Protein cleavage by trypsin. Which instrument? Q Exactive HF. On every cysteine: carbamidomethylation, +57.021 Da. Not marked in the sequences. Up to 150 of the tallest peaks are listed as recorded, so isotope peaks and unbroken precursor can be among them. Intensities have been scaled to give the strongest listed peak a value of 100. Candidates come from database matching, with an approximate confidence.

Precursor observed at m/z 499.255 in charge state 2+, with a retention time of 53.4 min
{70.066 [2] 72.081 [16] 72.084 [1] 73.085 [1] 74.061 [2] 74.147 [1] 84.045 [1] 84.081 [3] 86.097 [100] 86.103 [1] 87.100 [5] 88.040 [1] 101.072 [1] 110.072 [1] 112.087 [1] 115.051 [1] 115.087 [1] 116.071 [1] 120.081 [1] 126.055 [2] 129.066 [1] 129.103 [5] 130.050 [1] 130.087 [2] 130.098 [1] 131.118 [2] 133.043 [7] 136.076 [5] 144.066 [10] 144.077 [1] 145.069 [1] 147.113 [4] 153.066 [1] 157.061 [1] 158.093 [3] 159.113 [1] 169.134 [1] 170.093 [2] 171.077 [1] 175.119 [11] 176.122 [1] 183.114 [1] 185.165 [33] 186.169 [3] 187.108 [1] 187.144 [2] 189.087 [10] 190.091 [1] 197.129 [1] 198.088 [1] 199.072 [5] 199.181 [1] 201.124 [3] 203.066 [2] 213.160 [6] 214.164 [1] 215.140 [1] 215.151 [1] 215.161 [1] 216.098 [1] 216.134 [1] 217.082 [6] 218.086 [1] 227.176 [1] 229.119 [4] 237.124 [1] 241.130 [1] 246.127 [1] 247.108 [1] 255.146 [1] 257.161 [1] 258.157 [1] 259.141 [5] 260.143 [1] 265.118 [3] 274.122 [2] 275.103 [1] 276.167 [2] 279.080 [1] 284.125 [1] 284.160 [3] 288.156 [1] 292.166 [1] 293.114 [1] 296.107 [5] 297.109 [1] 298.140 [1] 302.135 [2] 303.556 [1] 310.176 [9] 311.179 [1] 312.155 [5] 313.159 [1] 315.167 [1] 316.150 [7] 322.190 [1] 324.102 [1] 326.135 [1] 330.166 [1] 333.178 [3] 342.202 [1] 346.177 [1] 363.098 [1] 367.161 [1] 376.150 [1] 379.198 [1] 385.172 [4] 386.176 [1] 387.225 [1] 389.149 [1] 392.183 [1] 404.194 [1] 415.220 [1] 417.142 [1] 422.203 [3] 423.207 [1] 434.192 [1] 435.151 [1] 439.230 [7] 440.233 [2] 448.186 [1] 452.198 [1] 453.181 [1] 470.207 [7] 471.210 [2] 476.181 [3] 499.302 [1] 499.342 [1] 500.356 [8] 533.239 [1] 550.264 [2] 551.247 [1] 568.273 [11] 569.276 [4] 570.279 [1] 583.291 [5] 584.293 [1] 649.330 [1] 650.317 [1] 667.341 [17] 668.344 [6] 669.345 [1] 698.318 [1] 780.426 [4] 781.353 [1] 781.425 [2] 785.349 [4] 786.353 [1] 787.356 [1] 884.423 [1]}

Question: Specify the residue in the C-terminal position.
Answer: It is lysine (K).

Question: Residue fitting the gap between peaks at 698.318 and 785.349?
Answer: Gap 87.031: serine (S), residue mass 87.032.

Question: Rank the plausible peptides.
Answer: IVSDLCYK [99%]

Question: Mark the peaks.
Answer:
  72.08 immonium V
  73.09 immonium V isotope
  84.08 immonium K-NH3
  86.10 immonium L/I
  87.10 immonium L/I isotope
  88.04 immonium D
  129.10 y1-H2O
  130.09 y1-NH3
  133.04 immonium C(cam)
  136.08 immonium Y
  147.11 y1
  159.11 internal-VS-CO
  185.17 a2
  186.17 a2 isotope
  187.11 internal-VS
  201.12 internal-DL-CO
  203.07 internal-SD
  213.16 b2
  214.16 b2 isotope
  229.12 internal-DL
  246.13 internal-LC-CO
  274.12 internal-LC
  284.13 internal-VSD-H2O
  292.17 y2-H2O
  296.11 internal-CY-CO
  297.11 internal-CY-CO isotope
  298.14 internal-SDL-H2O
  302.14 internal-VSD
  310.18 y2
  311.18 y2 isotope
  316.15 internal-SDL
  324.10 internal-CY
  387.23 a4
  389.15 internal-DLC
  415.22 b4
  452.20 y3-H2O
  453.18 y3-NH3
  470.21 y3
  471.21 y3 isotope
  476.18 internal-SDLC
  583.29 y4
  584.29 y4 isotope
  698.32 y5
  785.35 y6
  786.35 y6 isotope
  787.36 y6 2nd isotope
  884.42 y7